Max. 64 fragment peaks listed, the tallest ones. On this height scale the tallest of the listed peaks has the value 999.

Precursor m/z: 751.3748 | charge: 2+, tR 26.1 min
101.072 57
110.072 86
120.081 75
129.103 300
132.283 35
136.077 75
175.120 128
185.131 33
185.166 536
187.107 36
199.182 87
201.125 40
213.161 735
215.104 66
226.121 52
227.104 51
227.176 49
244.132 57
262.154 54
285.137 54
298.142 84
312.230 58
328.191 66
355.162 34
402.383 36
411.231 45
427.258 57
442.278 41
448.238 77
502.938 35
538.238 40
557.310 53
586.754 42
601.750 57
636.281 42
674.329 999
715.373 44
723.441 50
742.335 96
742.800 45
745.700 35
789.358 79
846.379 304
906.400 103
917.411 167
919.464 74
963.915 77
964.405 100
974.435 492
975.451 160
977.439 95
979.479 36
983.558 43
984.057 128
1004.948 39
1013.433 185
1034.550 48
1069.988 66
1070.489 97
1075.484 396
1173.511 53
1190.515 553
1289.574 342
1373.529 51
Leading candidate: unknown
Observed mass: 1500.735 Da

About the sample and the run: The sample was taken from Desulfofundulus sp. TPOSR. Conditions of this sample: strain: TPOSR (DSM 110707); genome: GCF_011393055.1; material: cells; treatment: lactate (20 mM) as electron donor; time: mid-exponential phase. The proteins were cleaved with trypsin. Fragmentation was carried out by HCD, with Orbitrap Exploris 480 as the instrument.